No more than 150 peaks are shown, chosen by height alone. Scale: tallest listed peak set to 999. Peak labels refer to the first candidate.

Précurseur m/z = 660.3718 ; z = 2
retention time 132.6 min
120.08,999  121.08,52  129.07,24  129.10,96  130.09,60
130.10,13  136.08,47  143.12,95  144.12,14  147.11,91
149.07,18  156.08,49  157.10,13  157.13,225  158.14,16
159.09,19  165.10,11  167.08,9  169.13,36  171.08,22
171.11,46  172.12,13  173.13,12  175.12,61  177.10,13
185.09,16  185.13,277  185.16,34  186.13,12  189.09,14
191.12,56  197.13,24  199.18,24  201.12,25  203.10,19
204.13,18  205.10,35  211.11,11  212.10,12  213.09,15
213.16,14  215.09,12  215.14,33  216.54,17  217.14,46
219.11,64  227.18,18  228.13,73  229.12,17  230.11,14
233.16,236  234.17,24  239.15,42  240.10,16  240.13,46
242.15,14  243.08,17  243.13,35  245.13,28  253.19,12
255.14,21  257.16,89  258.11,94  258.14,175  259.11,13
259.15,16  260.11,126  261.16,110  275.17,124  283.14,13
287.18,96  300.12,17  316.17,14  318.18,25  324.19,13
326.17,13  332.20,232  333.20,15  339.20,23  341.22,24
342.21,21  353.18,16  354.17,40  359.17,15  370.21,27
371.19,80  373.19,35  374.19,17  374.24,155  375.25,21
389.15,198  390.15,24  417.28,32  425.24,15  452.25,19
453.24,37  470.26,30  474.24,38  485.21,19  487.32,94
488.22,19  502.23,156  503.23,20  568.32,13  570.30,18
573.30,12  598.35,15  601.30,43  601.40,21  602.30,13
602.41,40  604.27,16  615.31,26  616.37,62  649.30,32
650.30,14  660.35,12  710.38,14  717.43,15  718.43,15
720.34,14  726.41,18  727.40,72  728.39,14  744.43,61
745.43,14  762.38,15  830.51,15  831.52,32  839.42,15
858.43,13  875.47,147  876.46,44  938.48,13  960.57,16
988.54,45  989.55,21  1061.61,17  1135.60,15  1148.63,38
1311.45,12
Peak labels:
147.11 y1 +K
275.17 y2 +Q
374.24 y3 +V
487.32 y4 +I
616.37 y5 +E
744.43 y6 +Q
875.47 y7 +M
988.54 y8 +L
568.32 y9++ +F
185.13 b2 +LA
332.20 b3 +F
129.10 y1-H2O
130.09 y1-NH3
257.16 y2-H2O
258.14 y2-NH3
598.35 y5-H2O
726.41 y6-H2O
727.40 y6-NH3
858.43 y7-NH3
157.13 a2
185.16 internal IV-CO
191.12 internal AF-CO
213.16 internal IV
215.14 internal EI-CO
217.14 internal LM-CO
219.11 internal AF
228.13 internal VQ
230.11 internal QE-CO
233.16 internal FL-CO
240.10 internal QE-H2O
243.13 internal EI
245.13 internal LM
258.11 internal QE
260.11 internal MQ
261.16 internal FL
341.22 internal IVQ
353.18 internal QEI-H2O
371.19 internal QEI
373.19 internal LMQ
389.15 internal MQE
470.26 internal QEIV
502.23 internal LMQE
120.08 Imm-F
121.08 Imm-F 13C
158.14 a2 13C
186.13 b2 13C
234.17 internal FL-CO 13C
259.11 internal QE 13C
259.15 y2-NH3 13C
333.20 b3 13C
375.25 y3 13C
390.15 internal MQE 13C
745.43 y6 13C
876.46 y7 13C
989.55 y8 13C
Shortlist:
1) LAFLMQEIVQK, 0.99
Chemical formula: C61H102N14O16S
Monoisotopic mass: 1318.7319 Da
Mass error: -2.2 ppm
Cleavages seen: 9 of 10
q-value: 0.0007
Protein match: Lipoprotein (PMI0112, B4EU50)
Protein's organism: Proteus mirabilis
Neutral mass: 1318.729 Da
Order not fixed by the main ion series: L1-A2

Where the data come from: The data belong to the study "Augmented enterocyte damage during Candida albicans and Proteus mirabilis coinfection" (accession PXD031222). The study's record names Candida albicans and Proteus mirabilis HI4320. Sample conditions: strain: HI4320; medium: KBM cell culture medium; treatment: none (unconditioned medium); time: 5 h. The digestion used trypsin. The peptides were measured on Q Exactive HF.